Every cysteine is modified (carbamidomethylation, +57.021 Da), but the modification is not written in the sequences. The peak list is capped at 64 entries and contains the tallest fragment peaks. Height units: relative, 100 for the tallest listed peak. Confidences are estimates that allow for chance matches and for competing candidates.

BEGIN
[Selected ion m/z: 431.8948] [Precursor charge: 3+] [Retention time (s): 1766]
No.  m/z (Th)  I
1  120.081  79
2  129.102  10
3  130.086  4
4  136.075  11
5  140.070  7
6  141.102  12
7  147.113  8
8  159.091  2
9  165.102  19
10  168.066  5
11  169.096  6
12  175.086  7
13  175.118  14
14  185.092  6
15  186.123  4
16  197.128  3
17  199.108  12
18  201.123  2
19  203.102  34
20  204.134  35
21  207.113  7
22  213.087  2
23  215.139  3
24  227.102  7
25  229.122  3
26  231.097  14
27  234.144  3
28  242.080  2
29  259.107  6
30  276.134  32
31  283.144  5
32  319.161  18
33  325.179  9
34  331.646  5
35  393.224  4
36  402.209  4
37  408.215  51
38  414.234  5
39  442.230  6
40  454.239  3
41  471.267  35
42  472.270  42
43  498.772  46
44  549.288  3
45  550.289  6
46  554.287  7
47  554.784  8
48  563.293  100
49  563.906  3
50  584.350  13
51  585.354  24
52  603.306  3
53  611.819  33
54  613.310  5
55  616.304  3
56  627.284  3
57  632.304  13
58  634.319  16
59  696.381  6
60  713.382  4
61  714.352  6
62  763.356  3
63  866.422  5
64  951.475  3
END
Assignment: APEINRGYFAR
Confidence: 99%
Lower-ranked matches: none in contention
Formula: C58H88N18O16; Intensity explained: 46%; Backbone bonds with an ion: 7 of 10; Stretches of unproven order: N5-R6, G7-Y8, F9-A10
Labelled peaks:
| m/z | ion |
|---|---|
| 120.081 | immonium F |
| 136.075 | immonium Y |
| 141.102 | a2 |
| 169.096 | b2 |
| 175.118 | y1 |
| 393.224 | y3 |
| 408.215 | y10³⁺ |
| 442.230 | y7²⁺ |
| 498.772 | y8²⁺ |
| 554.287 | y9-H2O²⁺ |
| 554.784 | y9-NH3²⁺ |
| 563.293 | y9²⁺ |
| 603.306 | y10-NH3²⁺ |
| 611.819 | y10²⁺ |
| 613.310 | y5 |
| 866.422 | y7-NH3 |

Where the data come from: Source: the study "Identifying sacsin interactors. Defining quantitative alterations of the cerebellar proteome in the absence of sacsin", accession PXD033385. The study covers Homo sapiens and Mus musculus. Experimental condition: strain: C57BL/6; material: cerebellum; genotype: wild type; extract: whole tissue lysate (8 M urea); method: Orbitrap Exploris 480. Proteins were subjected to digestion with trypsin. The method of fragmentation was HCD.